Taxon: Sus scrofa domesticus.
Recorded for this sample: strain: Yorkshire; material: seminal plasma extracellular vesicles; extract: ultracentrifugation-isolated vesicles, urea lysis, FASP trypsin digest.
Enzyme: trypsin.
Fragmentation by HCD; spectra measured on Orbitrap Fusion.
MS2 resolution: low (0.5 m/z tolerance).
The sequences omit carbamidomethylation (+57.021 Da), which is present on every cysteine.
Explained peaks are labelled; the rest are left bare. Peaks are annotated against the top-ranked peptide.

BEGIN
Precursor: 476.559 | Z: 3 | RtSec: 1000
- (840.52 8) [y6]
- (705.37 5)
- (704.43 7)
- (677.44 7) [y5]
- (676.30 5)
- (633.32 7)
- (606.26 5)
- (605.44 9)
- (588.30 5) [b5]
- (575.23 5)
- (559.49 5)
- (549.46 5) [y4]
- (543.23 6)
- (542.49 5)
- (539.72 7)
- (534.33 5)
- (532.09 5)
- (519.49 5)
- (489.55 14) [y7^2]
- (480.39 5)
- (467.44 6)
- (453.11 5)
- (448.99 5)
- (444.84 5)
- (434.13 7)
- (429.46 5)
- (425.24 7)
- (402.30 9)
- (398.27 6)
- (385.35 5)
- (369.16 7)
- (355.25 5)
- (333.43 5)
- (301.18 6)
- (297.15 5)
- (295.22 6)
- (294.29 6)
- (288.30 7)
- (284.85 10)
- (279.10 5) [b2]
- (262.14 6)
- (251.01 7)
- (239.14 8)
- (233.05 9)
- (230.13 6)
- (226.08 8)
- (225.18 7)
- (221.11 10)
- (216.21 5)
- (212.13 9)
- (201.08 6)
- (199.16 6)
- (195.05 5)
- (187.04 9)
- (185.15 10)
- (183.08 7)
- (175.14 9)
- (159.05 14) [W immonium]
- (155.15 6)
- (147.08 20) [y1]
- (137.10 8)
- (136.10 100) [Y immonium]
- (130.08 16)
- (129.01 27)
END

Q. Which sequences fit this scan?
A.
1. YDATHYKDTWK | 0.99